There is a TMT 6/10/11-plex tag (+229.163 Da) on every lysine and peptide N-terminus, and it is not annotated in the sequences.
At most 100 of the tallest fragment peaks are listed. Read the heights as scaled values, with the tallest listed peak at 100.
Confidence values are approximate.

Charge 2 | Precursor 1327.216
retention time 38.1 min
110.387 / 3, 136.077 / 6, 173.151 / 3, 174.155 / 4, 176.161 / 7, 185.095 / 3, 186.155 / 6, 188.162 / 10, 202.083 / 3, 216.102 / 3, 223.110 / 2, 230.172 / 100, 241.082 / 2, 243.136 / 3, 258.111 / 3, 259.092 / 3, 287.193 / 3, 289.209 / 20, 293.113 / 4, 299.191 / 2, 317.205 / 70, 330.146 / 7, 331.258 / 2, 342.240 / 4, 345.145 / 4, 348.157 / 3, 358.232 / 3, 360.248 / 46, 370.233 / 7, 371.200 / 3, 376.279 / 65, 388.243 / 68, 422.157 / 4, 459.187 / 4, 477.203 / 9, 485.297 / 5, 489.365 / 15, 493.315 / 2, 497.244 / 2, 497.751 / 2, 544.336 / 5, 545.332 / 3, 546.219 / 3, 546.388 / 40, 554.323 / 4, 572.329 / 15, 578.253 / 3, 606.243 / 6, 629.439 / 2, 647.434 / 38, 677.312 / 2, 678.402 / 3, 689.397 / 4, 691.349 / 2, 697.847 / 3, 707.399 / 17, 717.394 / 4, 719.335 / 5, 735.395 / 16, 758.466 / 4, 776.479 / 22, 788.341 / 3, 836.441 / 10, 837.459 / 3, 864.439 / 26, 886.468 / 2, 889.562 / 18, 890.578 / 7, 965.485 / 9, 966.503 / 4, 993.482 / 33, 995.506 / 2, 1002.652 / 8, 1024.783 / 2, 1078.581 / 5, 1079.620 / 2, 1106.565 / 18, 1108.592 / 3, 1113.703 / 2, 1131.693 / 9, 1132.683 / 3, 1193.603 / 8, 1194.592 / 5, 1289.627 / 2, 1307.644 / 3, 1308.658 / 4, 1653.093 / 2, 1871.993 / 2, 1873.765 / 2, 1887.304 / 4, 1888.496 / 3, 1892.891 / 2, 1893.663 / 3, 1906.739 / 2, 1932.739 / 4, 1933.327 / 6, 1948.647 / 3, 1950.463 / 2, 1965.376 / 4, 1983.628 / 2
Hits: {"SAPSYEELSNSQELLETGIK": "near certain, 99%"}
Molecular formula: C110[13C]8H191N25[15N]2O41 | Calculated mass: 2652.3900 Da | Intensity explained: 81% | Bond coverage: 18 of 19 | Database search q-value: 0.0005 | Observed mass: 2652.417 Da
Matched peaks: y1 376.279, y2 489.365, y3 546.388, y4 647.434, y5 776.479, y6 889.562, y7 1002.652, y8 1131.693, b1 317.205, b2 388.243, b3 485.297, b4 572.329, b5 735.395, b6 864.439, b7 993.482, b8 1106.565, b9 1193.603, b10 1307.644, y5-H2O 758.466, b2-H2O 370.233, b4-H2O 554.323, b10-H2O 1289.627, a1 289.209, a2 360.248, a4 544.336, a5 707.399, a6 836.441, a7 965.485, internal PS 185.095, internal SN 202.083, internal SQ 216.102, internal EL 243.136, internal QE 258.111, internal NSQ 330.146, internal SQE 345.145, internal PSY 348.157, internal YEE 422.157, internal NSQE 459.187, internal PSYE 477.203, internal PSYEE 606.243, internal PSYEEL 719.335, Y immonium 136.077, intact tag 230.172, b10 13C 1308.658

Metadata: Enzyme used for proteolysis: trypsin. These are HCD spectra.